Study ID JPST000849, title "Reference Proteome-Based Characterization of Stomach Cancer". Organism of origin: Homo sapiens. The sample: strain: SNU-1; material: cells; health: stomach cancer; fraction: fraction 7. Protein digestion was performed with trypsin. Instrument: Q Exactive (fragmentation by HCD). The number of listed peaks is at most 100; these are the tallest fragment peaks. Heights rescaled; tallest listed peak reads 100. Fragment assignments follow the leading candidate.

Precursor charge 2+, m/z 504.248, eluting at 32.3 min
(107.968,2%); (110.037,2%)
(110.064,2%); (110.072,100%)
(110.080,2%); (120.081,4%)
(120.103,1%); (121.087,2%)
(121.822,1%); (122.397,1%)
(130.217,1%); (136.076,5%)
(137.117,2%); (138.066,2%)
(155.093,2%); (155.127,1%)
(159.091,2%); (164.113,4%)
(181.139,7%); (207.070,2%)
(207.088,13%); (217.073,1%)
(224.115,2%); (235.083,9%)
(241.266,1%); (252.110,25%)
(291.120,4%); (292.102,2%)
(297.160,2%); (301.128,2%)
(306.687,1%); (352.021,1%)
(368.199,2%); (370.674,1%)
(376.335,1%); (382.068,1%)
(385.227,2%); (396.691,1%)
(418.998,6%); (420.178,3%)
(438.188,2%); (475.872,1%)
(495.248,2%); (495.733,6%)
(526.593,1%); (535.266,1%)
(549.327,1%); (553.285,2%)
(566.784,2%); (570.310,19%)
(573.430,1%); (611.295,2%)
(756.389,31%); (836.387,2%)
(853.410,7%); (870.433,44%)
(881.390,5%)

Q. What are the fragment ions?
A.
* 181.139 = y1
* 385.227 = y3
* 570.310 = y5
* 756.389 = y6
* 870.433 = y7
* 252.110 = b2
* 438.188 = b3
* 164.113 = y1-NH3
* 368.199 = y3-NH3
* 553.285 = y5-NH3
* 853.410 = y7-NH3
* 235.083 = b2-NH3
* 420.178 = b3-H2O
* 224.115 = a2
* 495.248 = parent-H2O 2+
* 495.733 = parent-NH3 2+
* 301.128 = int. NW
* 110.072 = imm H
* 120.081 = imm F
* 159.091 = imm W

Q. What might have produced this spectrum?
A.
1. HNWGQGFR[Label:13C(6)] - firm